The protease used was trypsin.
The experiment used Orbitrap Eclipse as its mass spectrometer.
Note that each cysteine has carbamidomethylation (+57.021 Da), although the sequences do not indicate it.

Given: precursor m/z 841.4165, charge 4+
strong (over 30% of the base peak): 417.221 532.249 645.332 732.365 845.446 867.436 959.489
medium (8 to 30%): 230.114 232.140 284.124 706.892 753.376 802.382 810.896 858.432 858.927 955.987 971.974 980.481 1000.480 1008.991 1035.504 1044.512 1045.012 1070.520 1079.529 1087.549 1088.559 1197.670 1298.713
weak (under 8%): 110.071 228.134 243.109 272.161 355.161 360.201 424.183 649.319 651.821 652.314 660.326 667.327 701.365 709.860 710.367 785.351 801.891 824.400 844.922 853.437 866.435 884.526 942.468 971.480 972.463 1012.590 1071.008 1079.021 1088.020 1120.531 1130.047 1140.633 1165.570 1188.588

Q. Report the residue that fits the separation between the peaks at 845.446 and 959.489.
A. Here the gap is 114.043, a match for asparagine (N) with its residue mass of 114.043.

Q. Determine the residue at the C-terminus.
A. Arginine [R].

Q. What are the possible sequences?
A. QTWLHSISTQHVSDLPEGASTQNLSLDGQGR
How sure: confident, 99%
Competing matches: none close

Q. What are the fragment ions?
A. y(2)+ (232.140), y(3)+ (360.201), y(4)+ (417.221), y(5)+ (532.249), y(6)+ (645.332), y(7)+ (732.365), y(8)+ (845.446), y(9)+ (959.489), y(10)+ (1087.549), y(11)+ (1188.588), b(2)+ (230.114), b(6)+ (753.376), b(11)++ (660.326), b(12)++ (709.860), b(14)++ (810.896), b(15)++ (867.436), b(17)++ (980.481), b(18)++ (1008.991), b(19)++ (1044.512), b(20)++ (1088.020), y(9)-NH3+ (942.468), y(10)-NH3+ (1070.520), b(5)-NH3+ (649.319), b(10)-NH3+ (1165.570), b(11)-NH3++ (651.821), b(14)-H2O++ (801.891), b(14)-NH3++ (802.382), b(15)-H2O++ (858.432), b(15)-NH3++ (858.927), b(17)-H2O++ (971.480), b(17)-NH3++ (971.974), b(18)-NH3++ (1000.480), b(19)-H2O++ (1035.504), b(20)-H2O++ (1079.021), b(21)-NH3++ (1130.047), internal-NL (228.134), internal-QN (243.109), internal-PEG (284.124), internal-PEGA (355.161), imm. H (110.071), b(12)++ isotope (710.367), b(19)++ isotope (1045.012), b(20)-H2O++ isotope (1079.529), y(10)+ isotope (1088.559)
Another precursor seems to contribute: TAVITGGAQGLGLAIGQR (2+), giving b(3)+ (272.161), y(9)+ (884.526), y(10)+ (1012.590), y(13)+ (1197.670), y(14)+ (1298.713)